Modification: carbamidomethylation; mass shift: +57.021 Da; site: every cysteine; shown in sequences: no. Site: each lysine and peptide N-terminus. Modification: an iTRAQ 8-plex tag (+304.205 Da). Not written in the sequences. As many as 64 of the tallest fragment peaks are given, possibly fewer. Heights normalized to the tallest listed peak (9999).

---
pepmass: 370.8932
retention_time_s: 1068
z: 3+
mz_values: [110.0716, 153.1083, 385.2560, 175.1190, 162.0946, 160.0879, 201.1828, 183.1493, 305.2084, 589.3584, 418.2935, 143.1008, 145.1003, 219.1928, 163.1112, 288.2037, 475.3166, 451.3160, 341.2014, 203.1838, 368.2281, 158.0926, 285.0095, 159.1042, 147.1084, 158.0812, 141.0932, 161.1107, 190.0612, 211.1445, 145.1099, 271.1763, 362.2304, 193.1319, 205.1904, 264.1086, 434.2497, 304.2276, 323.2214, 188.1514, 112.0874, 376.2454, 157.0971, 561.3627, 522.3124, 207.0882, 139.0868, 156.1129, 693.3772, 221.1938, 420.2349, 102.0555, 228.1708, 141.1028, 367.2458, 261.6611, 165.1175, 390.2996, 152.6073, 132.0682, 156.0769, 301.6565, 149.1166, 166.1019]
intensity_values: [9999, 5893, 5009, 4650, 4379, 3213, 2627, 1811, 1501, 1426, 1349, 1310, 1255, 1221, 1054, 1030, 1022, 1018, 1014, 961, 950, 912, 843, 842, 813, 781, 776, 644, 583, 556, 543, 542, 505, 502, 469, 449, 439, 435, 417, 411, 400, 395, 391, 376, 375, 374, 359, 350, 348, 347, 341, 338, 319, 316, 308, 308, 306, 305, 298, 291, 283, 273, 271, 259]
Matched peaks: 175.1190 (y1), 288.2037 (y2), 385.2560 (y3), 193.1319 (y3++), 522.3124 (y4), 261.6611 (y4++), 693.3772 (y6), 418.2935 (b1), 475.3166 (b2), 589.3584 (b3), 158.0926 (y1-NH3), 271.1763 (y2-NH3), 367.2458 (y3-H2O), 368.2281 (y3-NH3), 390.2996 (a1), 561.3627 (a3), 183.1493 (int(PI-CO)), 211.1445 (int(PI)), 110.0716 (imm H), 112.0874 (imm R-NH3)
Proposed sequence: LGNHPIR
Conf.: 99%
Formula: C42[13C]7H83N16[15N]O12
Calculated mass: 1109.6612 Da
Precursor error: -3.1 ppm
Backbone bonds with an ion: 6 of 6
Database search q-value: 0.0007
Protein match: Complement C1r subcomponent (C1R, P00736)
Residues: 532-538
Neutral mass: 1109.658 Da
Order taken from the database: none

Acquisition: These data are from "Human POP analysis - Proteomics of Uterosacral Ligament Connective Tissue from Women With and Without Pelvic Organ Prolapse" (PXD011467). The sample under study is from Homo sapiens. Sample details: material: uterosacral ligament connective tissue. The peptides result from digestion with trypsin. Note that the instrument was Q Exactive.